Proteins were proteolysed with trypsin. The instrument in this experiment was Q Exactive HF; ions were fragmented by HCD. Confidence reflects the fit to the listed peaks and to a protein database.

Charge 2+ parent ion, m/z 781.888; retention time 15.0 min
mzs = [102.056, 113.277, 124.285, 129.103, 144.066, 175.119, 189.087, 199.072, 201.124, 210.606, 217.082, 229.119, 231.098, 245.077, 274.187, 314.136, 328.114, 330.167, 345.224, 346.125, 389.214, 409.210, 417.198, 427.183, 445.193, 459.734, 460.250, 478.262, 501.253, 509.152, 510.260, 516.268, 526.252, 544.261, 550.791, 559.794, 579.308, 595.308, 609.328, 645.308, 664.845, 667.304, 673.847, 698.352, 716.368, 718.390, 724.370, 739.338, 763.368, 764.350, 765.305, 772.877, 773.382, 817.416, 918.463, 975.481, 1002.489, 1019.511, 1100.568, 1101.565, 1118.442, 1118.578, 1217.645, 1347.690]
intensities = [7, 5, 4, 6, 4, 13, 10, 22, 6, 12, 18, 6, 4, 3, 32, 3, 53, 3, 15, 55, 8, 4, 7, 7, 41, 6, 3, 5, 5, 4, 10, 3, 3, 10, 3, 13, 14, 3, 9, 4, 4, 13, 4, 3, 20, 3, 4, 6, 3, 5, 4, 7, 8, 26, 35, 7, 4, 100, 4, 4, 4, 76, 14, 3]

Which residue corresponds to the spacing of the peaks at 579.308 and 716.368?
Taking the difference yields 137.060, in agreement with histidine (H), residue mass 137.059.

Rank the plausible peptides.
#1 DTEVVTTTHTTTTR - very strong, 99%

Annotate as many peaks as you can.
y9: 1019.511
y10: 1118.578
b3: 346.125
b3-H2O: 328.114
b4: 445.193
y8: 918.463
y7: 817.416
b2-H2O: 199.072
y6: 716.368
b2: 217.082
y5: 579.308
y11: 1217.645
y10++: 559.794
y1: 175.119
y9++: 510.260
b5: 544.261
a2: 189.087
y11++: 609.328
precursor-H2O++ M+1: 773.382
immonium E: 102.056
b4-H2O: 427.183
precursor-H2O++: 772.877
a4: 417.198
VT internal: 201.124
EV internal: 229.119
y8++: 459.734
y4: 478.262
y9-H2O++: 501.253
y10-H2O M+1: 1101.565
y9-NH3: 1002.489
y12++: 673.847
y12-H2O++: 664.845
y13++: 724.370
b6: 645.308
y7++: 409.210
y10-H2O: 1100.568
TE internal: 231.098
y10-H2O++: 550.791
b5-H2O: 526.252
TEV internal: 330.167
y6-H2O: 698.352
y4-H2O: 460.250
a5: 516.268

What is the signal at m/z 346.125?
The peak at m/z 346.125 is assigned to b3, which represents the first 3 residues (DTE), charge 1+.

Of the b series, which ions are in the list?
b2, b3, b4, b5 and b6.

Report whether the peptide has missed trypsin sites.
No missed sites.

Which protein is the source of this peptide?
Band 4.1-like protein 1 (LOC116288924, A0A6P8HGD4, Actinia tenebrosa), residues 863 to 876.